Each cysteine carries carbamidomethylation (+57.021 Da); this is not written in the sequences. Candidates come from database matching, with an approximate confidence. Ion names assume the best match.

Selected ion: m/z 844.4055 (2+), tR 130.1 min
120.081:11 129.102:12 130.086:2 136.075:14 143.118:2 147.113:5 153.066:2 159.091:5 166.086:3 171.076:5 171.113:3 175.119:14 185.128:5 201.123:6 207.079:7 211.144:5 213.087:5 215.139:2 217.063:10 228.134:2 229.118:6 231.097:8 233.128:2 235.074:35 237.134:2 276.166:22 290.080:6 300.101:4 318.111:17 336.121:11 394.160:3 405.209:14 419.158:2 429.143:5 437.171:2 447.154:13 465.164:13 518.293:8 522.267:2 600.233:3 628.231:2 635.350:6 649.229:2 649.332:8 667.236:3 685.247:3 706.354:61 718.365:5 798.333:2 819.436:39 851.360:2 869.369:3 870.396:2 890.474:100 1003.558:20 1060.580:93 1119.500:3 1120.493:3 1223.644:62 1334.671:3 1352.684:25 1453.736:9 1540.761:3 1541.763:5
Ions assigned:
890.47 → y(8)
1060.58 → y(10)
1223.64 → y(11)
706.35 → y(6)
819.44 → y(7)
235.07 → b(2)
1352.68 → y(12)
276.17 → y(2)
1003.56 → y(9)
318.11 → b(3)-H2O
175.12 → y(1)
405.21 → y(3)
136.08 → immonium Y
465.16 → b(4)
447.15 → b(4)-H2O
336.12 → b(3)
217.06 → b(2)-H2O
1453.74 → y(13)
649.33 → y(5)
231.10 → int(TE)
518.29 → y(4)
207.08 → a(2)
718.37 → y(13)-H2O++
171.08 → b(2)-CH4SO
185.13 → int(IA)
213.09 → int(TE-H2O)
1541.76 → y(14) isotope
667.24 → b(6)-H2O
869.37 → b(8)
600.23 → a(5)
1540.76 → y(14)
171.11 → int(GI)
1334.67 → y(12)-H2O
685.25 → b(6)
394.16 → int(TEY)
143.12 → int(GI-CO)
437.17 → a(4)
851.36 → b(8)-H2O
628.23 → b(5)
798.33 → b(7)
First choice: M[+15.9949]STEYGIALGMIETR, probability 0.99
PTMs: oxidation on M1
Formula: C71H118N18O25S2
Monoisotopic mass: 1686.7957 Da
Precursor error: +0.4 ppm
Explained intensity: 87%
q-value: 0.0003

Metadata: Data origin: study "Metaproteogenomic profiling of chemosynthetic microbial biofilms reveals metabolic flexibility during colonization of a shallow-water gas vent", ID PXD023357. Proteins extracted in Laemmli buffer with DTT, sonication, 95 °C, then urea; SDS-PAGE in-gel tryptic digest; label-free nanoLC-MS/MS on C18 with Q Exactive HF, data-dependent top-20 HCD; X!Tandem search against metagenomes. Cleavage enzyme: trypsin.